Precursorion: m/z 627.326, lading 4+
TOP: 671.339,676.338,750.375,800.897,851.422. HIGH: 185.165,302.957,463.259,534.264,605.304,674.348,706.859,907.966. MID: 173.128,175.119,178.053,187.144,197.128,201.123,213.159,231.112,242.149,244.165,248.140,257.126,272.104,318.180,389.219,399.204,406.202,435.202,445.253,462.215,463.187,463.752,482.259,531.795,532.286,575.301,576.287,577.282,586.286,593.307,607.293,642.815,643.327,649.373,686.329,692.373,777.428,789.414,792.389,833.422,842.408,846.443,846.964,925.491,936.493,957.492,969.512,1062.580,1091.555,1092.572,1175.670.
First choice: QFGFIVLTTSAGIMDHEEARRK 90%
Calculated monoisotopic mass: 2505.2798 Da | Matched intensity: 51% | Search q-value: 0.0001 | Source protein: Small ribosomal subunit protein uS8 (RPS15A, P62244) | Protein positions: 98-119 | Taxon: Homo sapiens | Precursor neutral mass: 2505.275 Da | Order taken from the database: Q1-I5, G12-I13, M14-D15, H16-K22
Interpreted peaks:
internal-IV-CO	185.17
internal-IV	213.16
internal-AGI	242.15
a2	248.14
internal-GFI	318.18
b4-H2O	462.22
y7(2+)	463.26
y14(3+)	534.26
b5-H2O	575.30
b5-NH3	576.29
y9-H2O(2+)	577.28
y9(2+)	586.29
b5	593.31
y11(2+)	671.34
b6	692.37
y12(2+)	706.86
y13(2+)	750.38
y14-NH3(2+)	792.39
y14(2+)	800.90
y15-H2O(2+)	842.41
y15(2+)	851.42
y16(2+)	907.97
y7	925.49
y17(2+)	957.49

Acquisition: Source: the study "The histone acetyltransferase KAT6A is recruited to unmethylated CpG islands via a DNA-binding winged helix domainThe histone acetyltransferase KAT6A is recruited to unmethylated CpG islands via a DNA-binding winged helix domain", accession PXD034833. Sample source (organism): Homo sapiens. Sample details: strain: HEK293; material: cells; extract: FLAG immunoprecipitation. Proteins were subjected to digestion with trypsin. The instrument was Q Exactive HF, and the fragmentation method was HCD.